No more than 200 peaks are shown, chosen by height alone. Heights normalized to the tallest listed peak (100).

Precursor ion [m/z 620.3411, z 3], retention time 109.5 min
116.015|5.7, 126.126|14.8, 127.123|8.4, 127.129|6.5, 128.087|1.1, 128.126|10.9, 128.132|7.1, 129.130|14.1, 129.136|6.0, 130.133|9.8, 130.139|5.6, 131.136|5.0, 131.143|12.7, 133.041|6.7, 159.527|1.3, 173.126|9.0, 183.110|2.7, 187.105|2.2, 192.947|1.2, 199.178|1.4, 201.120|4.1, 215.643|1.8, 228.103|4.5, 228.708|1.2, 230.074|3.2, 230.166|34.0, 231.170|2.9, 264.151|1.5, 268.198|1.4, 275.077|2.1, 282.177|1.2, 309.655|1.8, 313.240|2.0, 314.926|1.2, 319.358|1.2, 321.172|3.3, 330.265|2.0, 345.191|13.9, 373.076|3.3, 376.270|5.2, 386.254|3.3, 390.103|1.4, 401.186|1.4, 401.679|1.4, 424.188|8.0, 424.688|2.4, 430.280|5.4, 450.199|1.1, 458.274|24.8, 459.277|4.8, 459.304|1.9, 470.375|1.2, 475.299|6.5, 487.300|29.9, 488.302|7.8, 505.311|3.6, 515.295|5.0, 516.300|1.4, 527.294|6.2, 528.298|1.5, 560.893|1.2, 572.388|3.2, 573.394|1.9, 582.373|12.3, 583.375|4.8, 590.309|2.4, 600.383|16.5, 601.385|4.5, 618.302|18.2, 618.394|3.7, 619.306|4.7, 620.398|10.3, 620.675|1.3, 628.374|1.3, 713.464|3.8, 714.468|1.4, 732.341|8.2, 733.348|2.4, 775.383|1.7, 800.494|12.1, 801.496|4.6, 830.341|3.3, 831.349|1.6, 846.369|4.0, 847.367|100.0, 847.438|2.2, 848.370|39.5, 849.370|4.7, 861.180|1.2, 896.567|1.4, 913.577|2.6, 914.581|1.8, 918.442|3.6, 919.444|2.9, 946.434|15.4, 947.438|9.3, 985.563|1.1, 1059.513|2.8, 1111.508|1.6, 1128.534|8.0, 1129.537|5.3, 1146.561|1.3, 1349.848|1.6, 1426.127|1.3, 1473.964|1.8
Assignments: no ion series assigned
Possible sequences: unassigned
Observed mass: 1858.001 Da

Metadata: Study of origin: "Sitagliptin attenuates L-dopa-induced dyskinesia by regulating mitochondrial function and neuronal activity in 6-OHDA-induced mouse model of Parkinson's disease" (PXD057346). The sample was obtained from Mus musculus. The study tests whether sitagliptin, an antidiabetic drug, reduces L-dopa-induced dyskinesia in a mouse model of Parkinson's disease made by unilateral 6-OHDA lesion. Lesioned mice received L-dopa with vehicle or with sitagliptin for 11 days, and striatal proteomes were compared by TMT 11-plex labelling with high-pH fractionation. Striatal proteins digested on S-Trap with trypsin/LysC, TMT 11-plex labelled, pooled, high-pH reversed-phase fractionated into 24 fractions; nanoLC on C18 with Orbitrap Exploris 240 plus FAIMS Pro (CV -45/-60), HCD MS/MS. The sample: run type: fraction series; material: striatum; mixed conditions: vehicle + L-dopa and sitagliptin + L-dopa; fraction: fraction 05. Digestion protease: trypsin. The mass spectrometer used was Orbitrap Exploris 240, with HCD as the fragmentation method.